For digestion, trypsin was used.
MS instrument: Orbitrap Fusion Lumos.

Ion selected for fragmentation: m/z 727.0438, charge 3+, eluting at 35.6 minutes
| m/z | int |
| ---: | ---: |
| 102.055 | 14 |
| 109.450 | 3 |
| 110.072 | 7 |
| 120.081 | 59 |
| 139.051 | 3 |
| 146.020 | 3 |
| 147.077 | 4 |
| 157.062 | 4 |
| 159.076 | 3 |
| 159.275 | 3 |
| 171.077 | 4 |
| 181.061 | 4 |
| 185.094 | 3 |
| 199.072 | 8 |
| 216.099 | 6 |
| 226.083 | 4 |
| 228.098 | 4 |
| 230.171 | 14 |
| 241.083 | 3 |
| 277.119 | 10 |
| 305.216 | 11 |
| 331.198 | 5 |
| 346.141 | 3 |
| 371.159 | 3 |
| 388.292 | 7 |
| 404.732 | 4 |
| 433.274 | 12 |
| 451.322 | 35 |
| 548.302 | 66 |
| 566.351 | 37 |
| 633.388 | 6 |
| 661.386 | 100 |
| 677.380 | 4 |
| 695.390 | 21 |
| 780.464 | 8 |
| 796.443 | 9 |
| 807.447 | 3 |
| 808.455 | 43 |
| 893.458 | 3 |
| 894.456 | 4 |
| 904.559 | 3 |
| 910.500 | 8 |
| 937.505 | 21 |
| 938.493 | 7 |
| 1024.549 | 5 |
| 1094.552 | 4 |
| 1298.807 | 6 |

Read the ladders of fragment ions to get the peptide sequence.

For the precursor at m/z 727.0438 in charge state 3+, the neutral mass is 2178.110 Da.

y ladder (C-terminus first), start = water + proton (19.018):
y1 451.322: +432.304 = K(+304.21)
y2 566.351: +115.029 = D
y3 695.390: +129.039 = E
y4 796.443: +101.053 = T
Remainder from the last y ion to MH+: 1382.67 = a gap, not read here

Reading the b ions from the N-terminus, with a proton (1.007) as the start:
b1 433.274: +432.267 = Q with the terminal +304.21
b2 548.302: +115.028 = D
b3 661.386: +113.084 = L/I
b4 808.455: +147.069 = F
b5 937.505: +129.050 = E

Across the two ladders, b 937.505 to the complement of y 796.443: 446.18 = a gap, not read here

Result: [TMTpro]-QDLFE<446.18>TEDK[TMTpro], incomplete where a mass is shown. L is written for L/I.

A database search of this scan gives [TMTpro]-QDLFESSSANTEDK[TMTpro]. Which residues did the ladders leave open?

SSSAN accounts for the 446.18 gap (calc. 446.176).
Its calculated mass is 2178.094 Da, and the precursor gives 2178.110.

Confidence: almost certain, 99%
Assignments: 102.055 = E immonium | 120.081 = F immonium | 159.076 = int SA | 216.099 = int NT | 277.119 = int FE | 305.216 = cleaved tag | 433.274 = b1+ | 451.322 = y1+ | 548.302 = b2+ | 566.351 = y2+ | 633.388 = a3+ | 661.386 = b3+ | 677.380 = y3-H2O+ | 695.390 = y3+ | 780.464 = a4+ | 796.443 = y4+ | 808.455 = b4+ | 893.458 = y5-NH3+ | 894.456 = y5-NH3+ isotope | 937.505 = b5+